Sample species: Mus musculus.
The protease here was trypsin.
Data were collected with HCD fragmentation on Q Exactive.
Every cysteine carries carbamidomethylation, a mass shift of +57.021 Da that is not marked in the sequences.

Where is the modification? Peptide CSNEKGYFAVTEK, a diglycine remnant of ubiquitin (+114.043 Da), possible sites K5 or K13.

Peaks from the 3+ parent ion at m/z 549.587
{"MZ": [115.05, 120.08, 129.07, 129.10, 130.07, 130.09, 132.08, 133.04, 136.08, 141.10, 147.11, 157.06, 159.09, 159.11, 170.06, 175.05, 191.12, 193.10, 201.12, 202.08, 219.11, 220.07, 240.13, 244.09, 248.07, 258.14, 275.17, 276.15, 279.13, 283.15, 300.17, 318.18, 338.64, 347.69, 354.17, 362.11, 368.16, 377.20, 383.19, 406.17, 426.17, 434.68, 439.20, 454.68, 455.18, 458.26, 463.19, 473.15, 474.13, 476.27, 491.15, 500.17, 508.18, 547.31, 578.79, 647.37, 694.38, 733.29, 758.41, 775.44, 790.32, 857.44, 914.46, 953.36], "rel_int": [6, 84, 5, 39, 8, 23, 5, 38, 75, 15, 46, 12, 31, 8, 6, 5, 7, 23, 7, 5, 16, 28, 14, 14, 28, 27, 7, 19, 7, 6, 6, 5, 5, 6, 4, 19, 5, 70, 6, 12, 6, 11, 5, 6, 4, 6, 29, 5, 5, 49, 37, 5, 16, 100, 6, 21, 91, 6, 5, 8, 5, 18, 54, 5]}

Site: K5. Peptide: CSNEK(gg)GYFAVTEK. Fits K5, not K13: y3 at 377.20, y5 at 547.31 and y6 at 694.38.

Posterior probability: 0.99
Ion assignments:
| m/z | ion |
|---|---|
| 120.08 | imm F |
| 129.10 | y1-H2O |
| 130.09 | y1-NH3 |
| 133.04 | a1 |
| 136.08 | imm Y |
| 147.11 | y1 |
| 191.12 | int. FA-CO |
| 201.12 | int. VT |
| 202.08 | int. SN |
| 219.11 | int. FA |
| 220.07 | a2 |
| 244.09 | int. NE |
| 248.07 | b2 |
| 258.14 | y2-H2O |
| 276.15 | y2 |
| 300.17 | int. K(gg)G |
| 318.18 | int. FAV |
| 347.69 | y6²⁺ |
| 362.11 | b3 |
| 368.16 | int. GYF |
| 377.20 | y3 |
| 439.20 | int. GYFA |
| 458.26 | y4-H2O |
| 473.15 | b4-H2O |
| 474.13 | b4-NH3 |
| 476.27 | y4 |
| 491.15 | b4 |
| 547.31 | y5 |
| 694.38 | y6 |
| 733.29 | b5 |
| 790.32 | b6 |
| 857.44 | y7 |
| 914.46 | y8 |